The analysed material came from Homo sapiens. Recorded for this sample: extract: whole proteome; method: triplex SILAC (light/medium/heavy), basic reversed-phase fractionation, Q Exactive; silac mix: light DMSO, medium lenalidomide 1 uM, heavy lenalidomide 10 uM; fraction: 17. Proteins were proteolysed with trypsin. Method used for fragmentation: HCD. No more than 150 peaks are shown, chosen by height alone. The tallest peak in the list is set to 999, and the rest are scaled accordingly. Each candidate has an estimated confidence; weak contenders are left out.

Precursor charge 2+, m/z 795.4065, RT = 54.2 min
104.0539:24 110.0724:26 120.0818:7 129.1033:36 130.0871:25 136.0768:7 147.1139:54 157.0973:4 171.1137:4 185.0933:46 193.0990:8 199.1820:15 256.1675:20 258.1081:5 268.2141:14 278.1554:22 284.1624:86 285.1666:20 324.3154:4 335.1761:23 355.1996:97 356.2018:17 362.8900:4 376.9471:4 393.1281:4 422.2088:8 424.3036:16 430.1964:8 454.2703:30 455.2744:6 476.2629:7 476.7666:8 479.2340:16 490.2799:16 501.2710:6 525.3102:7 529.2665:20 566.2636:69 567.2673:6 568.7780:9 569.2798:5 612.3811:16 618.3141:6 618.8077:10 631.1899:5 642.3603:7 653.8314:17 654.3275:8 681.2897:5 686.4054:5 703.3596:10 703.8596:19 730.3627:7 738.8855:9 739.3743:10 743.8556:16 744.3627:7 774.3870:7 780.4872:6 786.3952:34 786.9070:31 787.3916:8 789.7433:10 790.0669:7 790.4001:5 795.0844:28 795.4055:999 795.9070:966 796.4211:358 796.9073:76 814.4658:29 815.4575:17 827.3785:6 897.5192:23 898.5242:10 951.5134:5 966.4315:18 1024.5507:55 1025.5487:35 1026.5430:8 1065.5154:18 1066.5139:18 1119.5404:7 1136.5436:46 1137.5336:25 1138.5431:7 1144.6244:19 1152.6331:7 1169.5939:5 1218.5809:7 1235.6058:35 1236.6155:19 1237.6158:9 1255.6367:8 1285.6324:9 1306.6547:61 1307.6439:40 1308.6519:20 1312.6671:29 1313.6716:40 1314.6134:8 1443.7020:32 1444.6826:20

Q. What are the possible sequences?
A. (ac)-AAVAVAVREDSGSGMK
Match confidence: 0.99
Other possibilities: none in contention

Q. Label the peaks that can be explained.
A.
104.0539,immonium M
129.1033,y1-H2O
130.0871,y1-NH3
147.1139,y1
157.0973,a2
171.1137,internal-AV
185.0933,b2
256.1675,a3
278.1554,y2
284.1624,b3
285.1666,b3 isotope
335.1761,y3
355.1996,b4
356.2018,b4 isotope
422.2088,y4
454.2703,b5
455.2744,b5 isotope
479.2340,y5
525.3102,b6
566.2636,y6
567.2673,y6 isotope
568.7780,y11++
569.2798,y11++ isotope
618.3141,y12++
653.8314,y13++
654.3275,y13++ isotope
681.2897,y7
703.3596,y14++
730.3627,y15-NH3++
738.8855,y15++
780.4872,b8
786.3952,prec-H2O++
786.9070,prec-NH3++
795.4055,prec++
795.9070,prec++ isotope
966.4315,y9
1024.5507,b10
1025.5487,b10 isotope
1026.5430,b10 2nd isotope
1065.5154,y10
1066.5139,y10 isotope
1136.5436,y11
1218.5809,y12-NH3
1235.6058,y12
1236.6155,y12 isotope
1237.6158,y12 2nd isotope
1255.6367,b13
1306.6547,y13
1312.6671,b14
1313.6716,b14 isotope
1443.7020,b15

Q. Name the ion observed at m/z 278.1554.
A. m/z 278.1554 corresponds to y2, i.e. the last 2 residues (MK), charge 1+.

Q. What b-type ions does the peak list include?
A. b2, b3, b4, b5, b6, b8, b10, b13, b14 and b15.

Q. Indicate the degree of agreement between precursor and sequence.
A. Calculated m/z: 795.4012; error: +6.6 ppm.